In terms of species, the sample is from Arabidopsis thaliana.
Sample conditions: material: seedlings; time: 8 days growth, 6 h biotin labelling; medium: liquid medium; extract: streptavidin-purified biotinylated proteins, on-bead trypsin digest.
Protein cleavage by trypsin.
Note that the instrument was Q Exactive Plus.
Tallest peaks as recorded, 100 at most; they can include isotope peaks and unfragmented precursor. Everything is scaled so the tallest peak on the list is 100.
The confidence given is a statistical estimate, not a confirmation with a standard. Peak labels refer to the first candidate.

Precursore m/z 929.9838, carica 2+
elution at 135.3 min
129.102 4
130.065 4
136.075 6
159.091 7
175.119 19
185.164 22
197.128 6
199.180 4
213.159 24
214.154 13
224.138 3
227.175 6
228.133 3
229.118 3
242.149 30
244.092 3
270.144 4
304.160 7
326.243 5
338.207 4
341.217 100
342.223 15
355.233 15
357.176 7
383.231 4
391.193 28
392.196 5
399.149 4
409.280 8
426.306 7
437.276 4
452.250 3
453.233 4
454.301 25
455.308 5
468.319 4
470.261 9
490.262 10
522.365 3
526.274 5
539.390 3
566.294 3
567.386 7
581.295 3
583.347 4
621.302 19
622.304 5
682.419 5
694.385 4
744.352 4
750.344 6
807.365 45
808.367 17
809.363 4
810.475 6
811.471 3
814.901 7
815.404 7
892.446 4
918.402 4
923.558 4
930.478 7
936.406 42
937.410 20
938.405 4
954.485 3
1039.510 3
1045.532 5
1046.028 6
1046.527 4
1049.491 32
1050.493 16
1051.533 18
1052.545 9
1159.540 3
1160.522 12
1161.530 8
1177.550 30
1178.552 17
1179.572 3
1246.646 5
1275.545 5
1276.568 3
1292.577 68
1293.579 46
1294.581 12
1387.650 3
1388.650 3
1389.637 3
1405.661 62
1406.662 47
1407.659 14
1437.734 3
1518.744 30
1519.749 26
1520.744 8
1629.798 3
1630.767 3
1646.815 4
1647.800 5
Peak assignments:
  175.119 y1
  304.160 y2
  391.193 y3
  490.262 y4
  621.302 y5
  750.344 y6
  807.365 y7
  936.406 y8
  1049.491 y9
  1177.550 y10
  1292.577 y11
  1405.661 y12
  1518.744 y13
  1646.815 y14
  213.159 b2
  341.217 b3
  454.301 b4
  567.386 b5
  810.475 b7
  923.558 b8
  918.402 y8-H2O
  1159.540 y10-H2O
  1160.522 y10-NH3
  1275.545 y11-NH3
  1387.650 y12-H2O
  814.901 y14-H2O^2+
  437.276 b4-NH3
  185.164 a2
  426.306 a4
  539.390 a5
  199.180 int. IL-CO
  214.154 int. LQ-CO
  227.175 int. IL
  229.118 int. LD
  242.149 int. LQ
  244.092 int. DQ
  355.233 int. LQI
  357.176 int. LDQ
  468.319 int. LQIL
  470.261 int. QILD
  342.223 b3 iso1
  392.196 y3 iso1
  455.308 b4 iso1
  622.304 y5 iso1
  808.367 y7 iso1
  809.363 y7 iso2
  811.471 b7 iso1
  815.404 y14-H2O^2+ iso1
  937.410 y8 iso1
  1050.493 y9 iso1
  1161.530 y10-NH3 iso1
  1178.552 y10 iso1
  1293.579 y11 iso1
  1294.581 y11 iso2
  1388.650 y12-H2O iso1
  1406.662 y12 iso1
  1407.659 y12 iso2
  1519.749 y13 iso1
  1520.744 y13 iso2
Assignment: VLQILDQLEGEMVSER
Est. probability: 0.99
Modified residues: none
Mass error: +1.3 ppm
Matched intensity: 84%
Bonds covered: 14 of 15
Protein match: SH3 domain-containing protein 2 (SH3P2, Q8VWF1)
Neutral mass: 1857.953 Da
Residues whose order the peaks leave open: V1-L2